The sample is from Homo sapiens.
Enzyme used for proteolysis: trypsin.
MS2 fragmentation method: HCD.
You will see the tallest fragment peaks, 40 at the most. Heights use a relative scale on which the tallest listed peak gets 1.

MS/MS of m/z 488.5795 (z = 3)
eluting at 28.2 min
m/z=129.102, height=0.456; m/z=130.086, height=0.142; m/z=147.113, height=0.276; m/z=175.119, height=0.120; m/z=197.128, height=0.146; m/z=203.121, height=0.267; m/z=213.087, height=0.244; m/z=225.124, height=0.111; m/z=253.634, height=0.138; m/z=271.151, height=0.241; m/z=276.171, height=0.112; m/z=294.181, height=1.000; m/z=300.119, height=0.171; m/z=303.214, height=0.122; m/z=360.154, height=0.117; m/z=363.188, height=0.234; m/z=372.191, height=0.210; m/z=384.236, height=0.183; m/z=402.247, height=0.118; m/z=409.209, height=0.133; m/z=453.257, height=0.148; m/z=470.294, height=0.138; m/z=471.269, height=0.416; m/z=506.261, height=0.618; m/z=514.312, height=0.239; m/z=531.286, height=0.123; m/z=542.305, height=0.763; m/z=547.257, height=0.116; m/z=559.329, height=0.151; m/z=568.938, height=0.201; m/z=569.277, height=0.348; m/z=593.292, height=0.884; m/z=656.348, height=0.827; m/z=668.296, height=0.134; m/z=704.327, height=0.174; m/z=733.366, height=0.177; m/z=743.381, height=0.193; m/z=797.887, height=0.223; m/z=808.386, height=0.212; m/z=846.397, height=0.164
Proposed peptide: NRLSANSQSPDFK
ID confidence: firm, 99%
Mods: none | Bond coverage: 11 of 12 | Source protein: Coiled-coil domain-containing protein 102B (CCDC102B, Q68D86) | Protein positions: 398-410 | Precursor neutral mass: 1462.717 Da | Order not fixed by the main ion series: N1-R2
Marked peaks: 129.102 (y1-H2O), 130.086 (y1-NH3), 147.113 (y1), 213.087 (internal PD), 253.634 (y4^2+), 271.151 (b2), 276.171 (y2-H2O), 294.181 (y2), 300.119 (internal SPD), 360.154 (internal PDF), 363.188 (b7-H2O^2+), 372.191 (b7^2+), 384.236 (b3), 409.209 (y3), 453.257 (b4-H2O), 471.269 (b4), 506.261 (y4), 514.312 (a5), 542.305 (b5), 593.292 (y5), 656.348 (b6), 704.327 (y6-NH3), 743.381 (b7), 808.386 (y7)